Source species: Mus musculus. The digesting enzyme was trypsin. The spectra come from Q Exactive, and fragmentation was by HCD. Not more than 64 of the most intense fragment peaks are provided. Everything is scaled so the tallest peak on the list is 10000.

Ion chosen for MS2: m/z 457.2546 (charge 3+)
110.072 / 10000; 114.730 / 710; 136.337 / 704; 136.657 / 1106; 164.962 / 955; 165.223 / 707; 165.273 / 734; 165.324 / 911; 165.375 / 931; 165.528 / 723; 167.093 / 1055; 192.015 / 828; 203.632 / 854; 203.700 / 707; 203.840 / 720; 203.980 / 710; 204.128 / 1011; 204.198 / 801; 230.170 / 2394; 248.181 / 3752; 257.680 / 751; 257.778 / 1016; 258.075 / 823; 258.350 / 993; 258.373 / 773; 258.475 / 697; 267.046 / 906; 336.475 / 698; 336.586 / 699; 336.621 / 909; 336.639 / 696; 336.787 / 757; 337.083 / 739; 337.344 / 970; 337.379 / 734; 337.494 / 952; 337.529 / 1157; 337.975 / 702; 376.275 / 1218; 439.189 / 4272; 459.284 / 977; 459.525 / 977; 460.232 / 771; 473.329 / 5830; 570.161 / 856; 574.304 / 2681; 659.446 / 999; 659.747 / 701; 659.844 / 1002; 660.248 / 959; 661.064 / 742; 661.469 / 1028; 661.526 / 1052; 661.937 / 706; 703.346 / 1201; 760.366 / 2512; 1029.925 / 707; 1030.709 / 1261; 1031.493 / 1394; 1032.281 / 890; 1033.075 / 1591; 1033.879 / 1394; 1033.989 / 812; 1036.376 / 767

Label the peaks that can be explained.
y1 (376.275), y2 (473.329), b3 (574.304), b4 (703.346), b5 (760.366), Imm-H (110.072), whole tag (230.170)

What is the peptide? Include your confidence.
(tmt)-TQDEGHPK(tmt) (secure, 99%)

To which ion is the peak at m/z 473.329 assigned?
Peak m/z 473.329 -> y2: the last 2 residues (PK), charge 1+.

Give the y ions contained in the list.
y1 and y2.

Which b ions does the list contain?
b3, b4 and b5.